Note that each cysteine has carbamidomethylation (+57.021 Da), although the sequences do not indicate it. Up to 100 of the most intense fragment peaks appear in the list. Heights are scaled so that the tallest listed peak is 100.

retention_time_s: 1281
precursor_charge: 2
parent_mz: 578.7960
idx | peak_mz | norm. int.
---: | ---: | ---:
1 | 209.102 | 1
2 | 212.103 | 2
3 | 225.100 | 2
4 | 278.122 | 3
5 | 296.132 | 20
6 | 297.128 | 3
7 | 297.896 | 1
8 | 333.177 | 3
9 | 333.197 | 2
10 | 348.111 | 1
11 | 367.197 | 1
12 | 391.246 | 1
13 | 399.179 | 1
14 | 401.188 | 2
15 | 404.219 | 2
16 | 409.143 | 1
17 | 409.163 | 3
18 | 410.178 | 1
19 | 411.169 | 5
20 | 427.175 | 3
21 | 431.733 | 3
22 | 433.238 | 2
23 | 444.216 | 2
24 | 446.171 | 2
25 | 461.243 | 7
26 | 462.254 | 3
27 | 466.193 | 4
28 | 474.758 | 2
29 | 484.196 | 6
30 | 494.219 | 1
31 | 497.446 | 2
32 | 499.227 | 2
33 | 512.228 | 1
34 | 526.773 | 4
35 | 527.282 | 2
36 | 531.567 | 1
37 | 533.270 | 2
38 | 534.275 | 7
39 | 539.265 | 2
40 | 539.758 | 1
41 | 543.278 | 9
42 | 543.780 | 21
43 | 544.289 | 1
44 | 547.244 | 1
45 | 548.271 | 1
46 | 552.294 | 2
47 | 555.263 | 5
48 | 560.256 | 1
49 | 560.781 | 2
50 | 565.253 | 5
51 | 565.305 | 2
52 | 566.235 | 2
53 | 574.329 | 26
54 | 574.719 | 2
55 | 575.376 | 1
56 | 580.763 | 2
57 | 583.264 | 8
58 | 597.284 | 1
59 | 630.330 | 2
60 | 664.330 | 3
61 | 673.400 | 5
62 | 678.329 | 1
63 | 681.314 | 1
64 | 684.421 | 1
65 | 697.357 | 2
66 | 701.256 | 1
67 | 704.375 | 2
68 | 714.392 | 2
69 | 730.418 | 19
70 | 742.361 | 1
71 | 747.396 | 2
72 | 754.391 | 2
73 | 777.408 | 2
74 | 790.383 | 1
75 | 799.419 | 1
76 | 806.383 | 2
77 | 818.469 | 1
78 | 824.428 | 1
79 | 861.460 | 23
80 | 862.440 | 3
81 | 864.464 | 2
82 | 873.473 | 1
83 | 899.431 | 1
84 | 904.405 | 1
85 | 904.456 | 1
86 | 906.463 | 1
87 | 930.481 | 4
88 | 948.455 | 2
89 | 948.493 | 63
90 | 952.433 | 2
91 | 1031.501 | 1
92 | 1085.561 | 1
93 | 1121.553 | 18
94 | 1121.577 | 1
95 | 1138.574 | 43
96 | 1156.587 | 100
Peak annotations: 404.219 -> y4+; 461.243 -> y5+ +G; 574.329 -> y6+ +L; 673.400 -> y7+ +V; 730.418 -> y8+ +G; 861.460 -> y9+ +M; 948.493 -> y10+ +S; 1085.561 -> y11+ +H; 543.278 -> y11++; 209.102 -> b2+ +AH; 296.132 -> b3+ +S; 427.175 -> b4+ +M; 484.196 -> b5+ +G; 583.264 -> b6+ +V; 444.216 -> y5-NH3+; 930.481 -> y10-H2O+; 534.275 -> y11-H2O++; 278.122 -> b3-H2O+; 409.163 -> b4-H2O+; 466.193 -> b5-H2O+; 565.253 -> b6-H2O+; 678.329 -> b7-H2O+; 399.179 -> a4+; 1156.587 -> precursor+; 225.100 -> internal HS
Proposed peptide: AHSMGVLGATGR, 99%
Modifications: none
Molecular formula: C47H81N17O15S
Calculated mass: 1155.5819 Da
Source protein: Serine palmitoyltransferase (spt, A0A0H3C7E9)
Taxon: Caulobacter vibrioides
Measured neutral mass: 1155.577 Da
Peptide ends: one end was not made by the enzyme

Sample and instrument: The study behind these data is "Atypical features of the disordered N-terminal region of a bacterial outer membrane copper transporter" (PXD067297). Material from Caulobacter vibrioides NA1000 was analysed. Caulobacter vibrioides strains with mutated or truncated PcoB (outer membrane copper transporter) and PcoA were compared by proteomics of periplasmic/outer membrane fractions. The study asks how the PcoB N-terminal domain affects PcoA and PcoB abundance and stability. Conditions of this sample: strain: NA1000; medium: PYE. The proteins were cleaved with trypsin. These spectra were measured on timsTOF Pro.